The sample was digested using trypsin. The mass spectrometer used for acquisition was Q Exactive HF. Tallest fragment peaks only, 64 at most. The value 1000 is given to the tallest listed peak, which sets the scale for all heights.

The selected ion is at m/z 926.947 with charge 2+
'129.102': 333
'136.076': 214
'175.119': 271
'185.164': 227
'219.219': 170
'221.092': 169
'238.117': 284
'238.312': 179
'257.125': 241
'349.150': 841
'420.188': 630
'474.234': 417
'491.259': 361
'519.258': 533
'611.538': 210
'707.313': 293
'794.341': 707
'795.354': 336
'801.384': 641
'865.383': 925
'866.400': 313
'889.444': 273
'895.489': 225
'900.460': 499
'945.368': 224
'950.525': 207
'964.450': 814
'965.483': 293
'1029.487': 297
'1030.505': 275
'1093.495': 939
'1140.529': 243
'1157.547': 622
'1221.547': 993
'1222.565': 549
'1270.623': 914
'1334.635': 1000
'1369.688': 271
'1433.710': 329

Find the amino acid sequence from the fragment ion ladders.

Precursor (2+) at m/z 926.947: neutral mass 1851.879 Da.

Series: y; read from: C-terminus; start: water plus a proton (19.018):
y1 175.119: +156.101 = R
y? 707.313: +532.194 = an unresolved gap
y? 794.341: +87.028 = S
y? 865.383: +71.042 = A
y? 964.450: +99.067 = V
y? 1093.495: +129.045 = E
y? 1221.547: +128.052 = Q
y? 1334.635: +113.088 = L/I
y? 1433.710: +99.075 = V
Going from the last y ion to the whole peptide (MH+): 419.18 = an unresolved gap

b-ion ladder, read starting at the N-terminus, from a single proton (1.007):
b2 221.092: +220.085 = a gap (could be G + Y, in either order)
b3 349.150: +128.058 = Q
b4 420.188: +71.038 = A
b5 519.258: +99.070 = V
b? 889.444: +370.186 = an unresolved gap

Sequence with mass gaps: [220.085]QAVLQEVAS[532.194]R. L = Leu or Ile.

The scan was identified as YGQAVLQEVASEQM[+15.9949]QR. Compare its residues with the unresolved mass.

YG accounts for the 220.085 gap (calc. 220.085).
EQM[+15.9949]Q accounts for the 532.194 gap (calc. 532.195).
Calculated mass 1851.879 Da; observed 1851.879 Da.

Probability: 0.99
Peak labels:
136.076: imm. Y
175.119: y1
221.092: b2
257.125: int(GQA)
349.150: b3
420.188: b4
491.259: a5
519.258: b5
707.313: y5
794.341: y6
801.384: y7-CH4SO
865.383: y7
889.444: b8
964.450: y8
1093.495: y9
1157.547: y10-CH4SO
1221.547: y10
1334.635: y11
1433.710: y12